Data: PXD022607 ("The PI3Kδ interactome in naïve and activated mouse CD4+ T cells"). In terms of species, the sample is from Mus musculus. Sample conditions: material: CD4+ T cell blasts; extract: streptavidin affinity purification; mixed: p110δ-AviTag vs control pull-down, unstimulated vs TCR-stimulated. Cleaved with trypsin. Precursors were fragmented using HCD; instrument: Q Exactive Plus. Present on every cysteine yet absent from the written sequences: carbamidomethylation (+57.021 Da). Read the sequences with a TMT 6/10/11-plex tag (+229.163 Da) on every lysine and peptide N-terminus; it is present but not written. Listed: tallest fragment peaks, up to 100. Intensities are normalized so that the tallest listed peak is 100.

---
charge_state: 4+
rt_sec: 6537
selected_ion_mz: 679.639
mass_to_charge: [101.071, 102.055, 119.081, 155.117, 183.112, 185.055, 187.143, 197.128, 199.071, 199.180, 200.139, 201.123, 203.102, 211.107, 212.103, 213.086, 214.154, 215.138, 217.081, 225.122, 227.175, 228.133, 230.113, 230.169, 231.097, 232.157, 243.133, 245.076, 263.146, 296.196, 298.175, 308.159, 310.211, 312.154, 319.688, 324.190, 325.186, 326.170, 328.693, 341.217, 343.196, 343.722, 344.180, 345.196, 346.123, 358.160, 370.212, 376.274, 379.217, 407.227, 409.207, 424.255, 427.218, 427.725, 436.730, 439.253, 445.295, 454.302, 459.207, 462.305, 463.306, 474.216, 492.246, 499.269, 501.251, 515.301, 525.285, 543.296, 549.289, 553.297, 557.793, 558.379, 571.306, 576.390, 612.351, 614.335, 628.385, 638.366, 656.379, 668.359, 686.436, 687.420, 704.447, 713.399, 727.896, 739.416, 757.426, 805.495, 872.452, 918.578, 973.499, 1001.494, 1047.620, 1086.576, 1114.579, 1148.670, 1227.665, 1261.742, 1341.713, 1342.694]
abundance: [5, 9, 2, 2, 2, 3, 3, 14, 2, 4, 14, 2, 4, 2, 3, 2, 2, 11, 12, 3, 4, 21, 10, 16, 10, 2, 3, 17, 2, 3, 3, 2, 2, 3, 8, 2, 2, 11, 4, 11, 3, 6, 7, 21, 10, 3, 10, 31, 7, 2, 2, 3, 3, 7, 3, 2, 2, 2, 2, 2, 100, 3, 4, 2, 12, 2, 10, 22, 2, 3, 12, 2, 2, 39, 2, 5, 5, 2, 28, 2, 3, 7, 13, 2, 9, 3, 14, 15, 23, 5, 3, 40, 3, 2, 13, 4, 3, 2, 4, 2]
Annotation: [(463.31, "y2"), (1001.49, "b7"), (576.39, "y3"), (376.27, "y1"), (656.38, "b4"), (872.45, "b6"), (543.30, "b3"), (228.13, "internal-LN"), (345.20, "b1"), (245.08, "internal-DE"), (230.17, "intact tag"), (805.50, "y5"), (197.13, "internal-TL-H2O"), (200.14, "internal-LN-CO"), (757.43, "b5"), (1114.58, "b8"), (704.45, "y4"), (217.08, "internal-TD"), (341.22, "internal-LLN"), (215.14, "internal-TL"), (326.17, "internal-LTE-H2O"), (525.29, "b3-H2O"), (346.12, "internal-TDE"), (231.10, "internal-TE"), (230.11, "internal-TQ"), (102.06, "imm. E"), (344.18, "internal-LTE"), (687.42, "y4-NH3"), (343.72, "y4-H2O^2"), (101.07, "imm. Q"), (628.39, "a4"), (918.58, "y6"), (227.18, "internal-LL"), (203.10, "internal-TE-CO"), (199.18, "internal-LL-CO"), (1341.71, "b10"), (1148.67, "y8"), (739.42, "b5-H2O"), (973.50, "a7"), (1227.67, "b9"), (187.14, "internal-TL-CO"), (225.12, "internal-EL-H2O"), (243.13, "internal-EL"), (343.20, "internal-LTQ"), (358.16, "internal-DEL"), (212.10, "internal-TQ-H2O"), (1047.62, "y7"), (686.44, "y4-H2O"), (213.09, "internal-TE-H2O"), (183.11, "internal-LS-H2O"), (1261.74, "y9"), (232.16, "y2^2"), (558.38, "y3-H2O"), (459.21, "internal-LTDE"), (515.30, "a3"), (325.19, "internal-LTQ-H2O"), (638.37, "b4-H2O"), (454.30, "internal-LLNI"), (445.30, "y2-H2O"), (199.07, "internal-TD-H2O"), (201.12, "internal-LS")]
Leading candidate: DPTLTDELLNILTELTQLSK
Confidence: 0.99
Chemical formula: C115[13C]8H209N25[15N]2O40
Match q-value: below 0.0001
Species: Mus musculus
Residues the ladder does not order: P2-T3